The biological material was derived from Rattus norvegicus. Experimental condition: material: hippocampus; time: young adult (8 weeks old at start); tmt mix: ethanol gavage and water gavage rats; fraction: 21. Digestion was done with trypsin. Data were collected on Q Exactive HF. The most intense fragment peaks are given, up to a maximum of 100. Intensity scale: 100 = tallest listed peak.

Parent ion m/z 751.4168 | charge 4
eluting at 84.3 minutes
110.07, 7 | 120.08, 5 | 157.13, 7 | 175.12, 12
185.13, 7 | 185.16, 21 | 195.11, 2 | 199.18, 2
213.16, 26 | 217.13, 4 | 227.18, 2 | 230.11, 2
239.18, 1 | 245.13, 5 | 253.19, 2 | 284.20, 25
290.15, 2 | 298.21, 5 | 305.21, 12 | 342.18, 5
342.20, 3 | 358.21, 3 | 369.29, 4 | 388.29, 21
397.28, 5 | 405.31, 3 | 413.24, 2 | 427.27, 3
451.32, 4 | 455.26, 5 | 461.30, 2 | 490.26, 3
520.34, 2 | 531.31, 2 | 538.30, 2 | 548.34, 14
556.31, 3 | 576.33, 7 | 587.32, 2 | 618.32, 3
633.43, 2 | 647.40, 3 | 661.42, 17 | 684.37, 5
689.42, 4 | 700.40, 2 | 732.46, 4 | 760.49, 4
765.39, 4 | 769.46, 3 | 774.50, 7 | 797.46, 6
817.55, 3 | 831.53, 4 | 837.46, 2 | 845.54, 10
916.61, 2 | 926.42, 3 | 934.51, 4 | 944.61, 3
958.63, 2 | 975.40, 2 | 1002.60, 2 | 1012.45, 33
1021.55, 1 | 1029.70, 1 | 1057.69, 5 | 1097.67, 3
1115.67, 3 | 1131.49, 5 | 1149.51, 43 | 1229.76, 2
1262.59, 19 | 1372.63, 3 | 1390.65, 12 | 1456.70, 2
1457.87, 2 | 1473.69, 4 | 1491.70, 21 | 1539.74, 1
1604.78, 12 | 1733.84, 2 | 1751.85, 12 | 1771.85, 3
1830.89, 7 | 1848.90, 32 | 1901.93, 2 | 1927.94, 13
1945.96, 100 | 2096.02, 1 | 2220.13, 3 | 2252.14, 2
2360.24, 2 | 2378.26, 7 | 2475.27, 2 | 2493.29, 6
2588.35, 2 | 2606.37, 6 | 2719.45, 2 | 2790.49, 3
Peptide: VLALLDK[+304.2071]PPFLTQLHSC[+57.0215]FQTVDR
Confidence: 99%
Modifications: a TMTpro tag on K7 and carbamidomethylation on C17
Formula: C131[13C]7H221N33[15N]2O37S
Precursor error: -0.1 ppm
Matched intensity: 81%
Bond coverage: 20 of 22
Organism: Rattus norvegicus
Stretches of unproven order: V1-L2, S16-C17
Fragment assignments:
  1945.96 y(16)
  1149.51 y(9)
  1012.45 y(8)
  1848.90 y(15)
  213.16 b(2)
  284.20 b(3)
  1491.70 y(12)
  185.16 a(2)
  1262.59 y(10)
  661.42 int(LDK[+304.2071])
  548.34 int(DK[+304.2071])
  1927.94 y(16)-H2O
  175.12 y(1)
  1604.78 y(13)
  305.21 tag ion
  1751.85 y(14)
  1390.65 y(11)
  110.07 imm(H)
  185.13 int(LA)
  2378.26 y(17)
  774.50 int(LLDK[+304.2071])
  157.13 int(LA-CO)
  1830.89 y(15)-H2O
  2493.29 y(18)
  2606.37 y(19)
  245.13 int(PF)
  298.21 int(LAL)
  455.26 int(PPFL)
  397.28 b(4)
  1057.69 b(7)
  1131.49 y(9)-H2O
  342.18 int(PPF)
  684.37 int(PPFLTQ)
  120.08 imm(F)
  765.39 y(6)
  217.13 int(PF-CO)
  1473.69 y(12)-H2O
  369.29 a(4)
  2790.49 y(21)
  490.26 y(4)
  358.21 int(PFL)
  1372.63 y(11)-H2O
  618.32 y(5)
  556.31 int(PPFLT)
  2719.45 y(20)
  587.32 int(PFLTQ)
  1733.84 y(14)-H2O
  413.24 int(ALLD)
  290.15 y(2)
  700.40 int(PFLTQL)
  199.18 int(LL-CO)
  520.34 b(7)-H2O^2
  230.11 int(TQ)
  2475.27 y(18)-H2O
  227.18 int(LL)
  195.11 y(3)^2
  2588.35 y(19)-H2O
  2360.24 y(17)-H2O
  1029.70 a(7)